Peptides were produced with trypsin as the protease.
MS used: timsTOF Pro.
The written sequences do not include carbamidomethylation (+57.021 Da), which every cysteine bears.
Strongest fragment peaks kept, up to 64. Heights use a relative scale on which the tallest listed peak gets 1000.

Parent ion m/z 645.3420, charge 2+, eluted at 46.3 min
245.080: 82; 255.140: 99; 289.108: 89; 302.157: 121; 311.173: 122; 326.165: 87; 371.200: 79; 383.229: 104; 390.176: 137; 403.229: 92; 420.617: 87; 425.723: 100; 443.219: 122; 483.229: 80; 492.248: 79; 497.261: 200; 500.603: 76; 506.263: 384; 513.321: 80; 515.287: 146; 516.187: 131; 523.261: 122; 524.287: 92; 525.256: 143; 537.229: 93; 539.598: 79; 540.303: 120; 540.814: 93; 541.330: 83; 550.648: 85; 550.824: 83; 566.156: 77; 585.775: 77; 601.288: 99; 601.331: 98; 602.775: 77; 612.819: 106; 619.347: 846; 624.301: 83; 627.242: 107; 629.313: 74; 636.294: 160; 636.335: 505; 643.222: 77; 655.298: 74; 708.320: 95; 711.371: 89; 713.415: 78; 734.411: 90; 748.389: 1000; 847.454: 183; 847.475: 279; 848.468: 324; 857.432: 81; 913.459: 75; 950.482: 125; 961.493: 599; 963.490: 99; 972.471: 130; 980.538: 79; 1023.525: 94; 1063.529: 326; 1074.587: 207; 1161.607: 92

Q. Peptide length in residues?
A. 11 residues long.

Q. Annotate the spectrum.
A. y2-NH3 at 255.14, b3-H2O at 311.17, b4 at 443.22, y4 at 506.26, b5-H2O at 524.29, b5-NH3 at 525.26, y5-H2O at 601.33, y5 at 619.35, prec-H2O++ at 636.34, y6 at 748.39, y7 at 847.45, y8 at 961.49, y9 at 1074.59, y10 at 1161.61

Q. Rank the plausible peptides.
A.
1) QSLNVELSFPR (prob. 0.99)